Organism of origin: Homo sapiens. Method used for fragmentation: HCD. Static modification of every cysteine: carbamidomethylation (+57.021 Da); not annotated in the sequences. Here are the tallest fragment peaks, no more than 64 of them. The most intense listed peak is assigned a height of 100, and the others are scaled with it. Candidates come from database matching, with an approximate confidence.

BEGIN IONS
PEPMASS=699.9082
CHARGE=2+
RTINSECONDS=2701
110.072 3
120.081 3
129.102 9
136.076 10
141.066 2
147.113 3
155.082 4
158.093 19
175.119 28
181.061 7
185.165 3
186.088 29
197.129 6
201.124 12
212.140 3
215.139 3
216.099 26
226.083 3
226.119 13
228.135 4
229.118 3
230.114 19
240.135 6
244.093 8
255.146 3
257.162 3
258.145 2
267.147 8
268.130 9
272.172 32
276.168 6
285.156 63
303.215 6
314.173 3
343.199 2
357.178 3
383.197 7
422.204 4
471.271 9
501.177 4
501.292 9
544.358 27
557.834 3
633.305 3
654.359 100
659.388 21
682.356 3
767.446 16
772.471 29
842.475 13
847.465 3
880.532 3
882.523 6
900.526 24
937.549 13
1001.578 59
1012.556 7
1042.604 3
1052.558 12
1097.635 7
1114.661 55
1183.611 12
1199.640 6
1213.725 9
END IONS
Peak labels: 175.119 -> y1 +R, 303.215 -> y2 +K, 544.358 -> y4 +QI, 659.388 -> y5 +D, 772.471 -> y6 +I, 900.526 -> y7 +Q, 1001.578 -> y8 +T, 501.292 -> y8++, 1114.661 -> y9 +L, 557.834 -> y9++, 1213.725 -> y10 +V, 186.088 -> b2 +NA, 285.156 -> b3 +V, 882.523 -> y7-H2O, 1097.635 -> y9-NH3, 267.147 -> b3-H2O, 268.130 -> b3-NH3, 158.093 -> a2, 257.162 -> a3, 197.129 -> internal-LT-H2O, 201.124 -> internal-ID-CO, 215.139 -> internal-LT, 216.099 -> internal-DQ-CO, 229.118 -> internal-ID, 230.114 -> internal-TQ, 244.093 -> internal-DQ, 343.199 -> internal-LTQ, 357.178 -> internal-QID
Best hit: NAVLTQIDQIKR
Estimated probability: 99%
Mods: none | Molecular formula: C60H107N19O19 | Mass error: +2.0 ppm | Cleavages seen: 9 of 11 | From protein: Pachytene checkpoint protein 2 homolog (TRIP13, Q15645) | Location: 278-289 | Taxon: Homo sapiens